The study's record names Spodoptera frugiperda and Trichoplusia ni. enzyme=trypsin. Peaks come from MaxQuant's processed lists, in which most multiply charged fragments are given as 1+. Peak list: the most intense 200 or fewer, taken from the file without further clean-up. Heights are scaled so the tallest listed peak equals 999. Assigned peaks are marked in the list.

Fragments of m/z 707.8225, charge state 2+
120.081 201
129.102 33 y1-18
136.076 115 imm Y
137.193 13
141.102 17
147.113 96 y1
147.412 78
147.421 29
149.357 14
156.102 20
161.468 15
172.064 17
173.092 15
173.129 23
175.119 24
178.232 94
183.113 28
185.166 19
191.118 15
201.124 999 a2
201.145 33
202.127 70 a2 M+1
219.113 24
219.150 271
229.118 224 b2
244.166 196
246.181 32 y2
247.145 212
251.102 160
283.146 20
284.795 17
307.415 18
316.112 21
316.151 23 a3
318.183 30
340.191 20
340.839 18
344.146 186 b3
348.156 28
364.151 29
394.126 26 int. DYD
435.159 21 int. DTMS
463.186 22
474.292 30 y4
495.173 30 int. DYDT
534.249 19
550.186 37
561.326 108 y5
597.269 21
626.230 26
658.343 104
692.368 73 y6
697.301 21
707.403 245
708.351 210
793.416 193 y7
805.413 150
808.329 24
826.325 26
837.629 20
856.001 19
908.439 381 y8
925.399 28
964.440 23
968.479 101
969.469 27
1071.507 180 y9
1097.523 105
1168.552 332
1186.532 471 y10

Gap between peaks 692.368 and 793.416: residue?
With a residue mass of 101.048, threonine (T) matches the gap of 101.048.

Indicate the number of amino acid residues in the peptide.
The peptide has 12 residues.

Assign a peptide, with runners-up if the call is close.
DIDYDTMSDIVK
Reliability: 99%
Runners-up: none close

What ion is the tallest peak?
m/z 201.124 is assigned as a2, that is, the first 2 residues (DI), charge 1+, minus CO.

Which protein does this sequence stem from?
Centromere/kinetochore protein zw10 homolog (LOC113501726, A0A7E5WDI9, Trichoplusia ni), residues 79 to 90.

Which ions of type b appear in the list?
b2 and b3.

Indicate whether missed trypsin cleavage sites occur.
It has none.